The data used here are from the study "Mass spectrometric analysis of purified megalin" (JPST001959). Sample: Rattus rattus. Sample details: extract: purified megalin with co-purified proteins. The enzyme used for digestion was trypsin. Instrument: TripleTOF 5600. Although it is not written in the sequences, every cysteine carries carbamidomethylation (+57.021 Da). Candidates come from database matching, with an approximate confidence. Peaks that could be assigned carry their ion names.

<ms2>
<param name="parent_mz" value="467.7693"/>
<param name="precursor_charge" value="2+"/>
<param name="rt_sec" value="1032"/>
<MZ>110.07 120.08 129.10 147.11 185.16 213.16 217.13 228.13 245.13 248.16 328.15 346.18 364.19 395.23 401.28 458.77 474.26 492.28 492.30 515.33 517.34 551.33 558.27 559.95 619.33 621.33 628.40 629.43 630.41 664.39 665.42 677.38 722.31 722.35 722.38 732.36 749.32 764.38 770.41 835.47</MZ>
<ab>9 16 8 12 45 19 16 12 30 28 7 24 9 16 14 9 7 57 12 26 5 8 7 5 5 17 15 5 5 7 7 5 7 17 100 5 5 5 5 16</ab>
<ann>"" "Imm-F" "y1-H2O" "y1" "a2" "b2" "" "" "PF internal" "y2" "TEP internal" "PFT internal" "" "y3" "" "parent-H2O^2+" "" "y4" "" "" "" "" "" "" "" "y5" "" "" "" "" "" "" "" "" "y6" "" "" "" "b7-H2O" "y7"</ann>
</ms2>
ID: VITEPFTK
Assignment confidence: 99%
Alternative assignments: none
PTMs: none
Bond coverage: 7 of 7
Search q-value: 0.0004
Precursor neutral mass: 933.524 Da